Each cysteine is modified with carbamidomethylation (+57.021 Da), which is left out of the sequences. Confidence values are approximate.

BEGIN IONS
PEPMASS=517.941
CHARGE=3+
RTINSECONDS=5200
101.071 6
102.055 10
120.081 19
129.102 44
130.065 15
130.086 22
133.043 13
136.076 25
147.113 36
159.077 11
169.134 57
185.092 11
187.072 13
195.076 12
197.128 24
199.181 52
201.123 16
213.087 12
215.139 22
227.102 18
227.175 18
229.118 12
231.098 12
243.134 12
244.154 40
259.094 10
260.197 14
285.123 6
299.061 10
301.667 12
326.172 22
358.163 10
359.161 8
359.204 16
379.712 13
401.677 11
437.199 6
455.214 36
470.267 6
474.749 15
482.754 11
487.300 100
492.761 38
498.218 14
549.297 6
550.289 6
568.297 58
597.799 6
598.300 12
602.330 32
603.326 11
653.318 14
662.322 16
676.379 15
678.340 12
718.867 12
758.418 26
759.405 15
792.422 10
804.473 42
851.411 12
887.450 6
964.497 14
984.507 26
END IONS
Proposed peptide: PVEELPEGVDPSRK
P(correct): 99%
Modifications: none
Share of listed intensity explained: 67%
Backbone bonds with an ion: 10 of 13
Precursor neutral mass: 1550.801 Da
Peak annotations: {"147.113": "y1", "487.300": "y4", "244.154": "y4^2", "602.330": "y5", "301.667": "y5^2", "758.418": "y7", "379.712": "y7^2", "887.450": "y8", "984.507": "y9", "492.761": "y9^2", "549.297": "y10^2", "678.340": "y12^2", "197.128": "b2", "326.172": "b3", "455.214": "b4", "568.297": "b5", "851.411": "b8", "129.102": "y1-H2O", "130.086": "y1-NH3", "470.267": "y4-NH3", "718.867": "y13-H2O^2", "437.199": "b4-H2O", "550.289": "b5-H2O", "169.134": "a2", "159.077": "internal EG-CO", "185.092": "internal PS", "187.072": "internal EG", "201.123": "internal VE-CO", "213.087": "internal DP", "215.139": "internal EL-CO", "227.102": "internal PE", "229.118": "internal VE", "231.098": "internal EE-CO", "243.134": "internal EL", "259.094": "internal EE", "358.163": "internal VEE", "498.218": "internal PEGVD", "102.055": "imm E"}

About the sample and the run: Origin (species): Homo sapiens. Sample details: material: colorectal tissue, microdissected cells (FFPE); clinical group: normal mucosa. The proteins were cleaved with trypsin. Fragment ions were generated by HCD.